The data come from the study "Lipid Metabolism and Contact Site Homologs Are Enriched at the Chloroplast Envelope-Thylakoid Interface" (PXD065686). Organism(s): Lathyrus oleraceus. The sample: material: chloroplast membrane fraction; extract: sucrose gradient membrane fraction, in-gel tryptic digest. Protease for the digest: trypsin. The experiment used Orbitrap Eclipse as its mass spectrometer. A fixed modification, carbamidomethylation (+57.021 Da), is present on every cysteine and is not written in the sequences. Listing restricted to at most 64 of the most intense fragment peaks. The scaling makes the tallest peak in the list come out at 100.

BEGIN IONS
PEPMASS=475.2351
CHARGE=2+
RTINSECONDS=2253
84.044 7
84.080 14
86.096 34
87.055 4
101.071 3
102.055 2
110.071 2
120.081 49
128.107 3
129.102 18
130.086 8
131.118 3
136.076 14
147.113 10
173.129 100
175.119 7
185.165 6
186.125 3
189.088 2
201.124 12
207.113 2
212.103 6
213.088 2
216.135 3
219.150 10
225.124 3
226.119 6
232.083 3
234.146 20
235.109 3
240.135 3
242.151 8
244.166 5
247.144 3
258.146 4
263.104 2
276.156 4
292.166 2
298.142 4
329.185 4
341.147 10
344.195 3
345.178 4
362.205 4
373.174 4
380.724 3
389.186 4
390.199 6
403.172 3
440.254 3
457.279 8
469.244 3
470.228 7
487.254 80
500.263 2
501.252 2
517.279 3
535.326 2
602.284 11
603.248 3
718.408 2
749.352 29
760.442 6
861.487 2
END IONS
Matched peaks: imm E-H2O at 84.044 | imm K-NH3 at 84.080 | imm L/I at 86.096 | imm N at 87.055 | imm E at 102.055 | imm F at 120.081 | y1-H2O at 129.102 | y1-NH3 at 130.086 | y1 at 147.113 | a2 at 173.129 | b2 at 201.124 | internal-PN at 212.103 | internal-DP at 213.088 | internal-FD-CO at 235.109 | y2-H2O at 258.146 | internal-FD at 263.104 | y2 at 276.156 | internal-PNE at 341.147 | y3-NH3 at 373.174 | y3 at 390.199 | y4-H2O at 469.244 | y4-NH3 at 470.228 | y4 at 487.254 | y5 at 602.284 | y6 at 749.352
Best match: SLFDPNEK
Estimated confidence: near certain, 99%
Next best: none in contention
Formula: C42H64N10O15; Share of listed intensity explained: 72%; Protein match: Uncharacterized protein (KIW84_065625, A0A9D4WG32); Taxon: Pisum sativum; Order taken from the database: S1-L2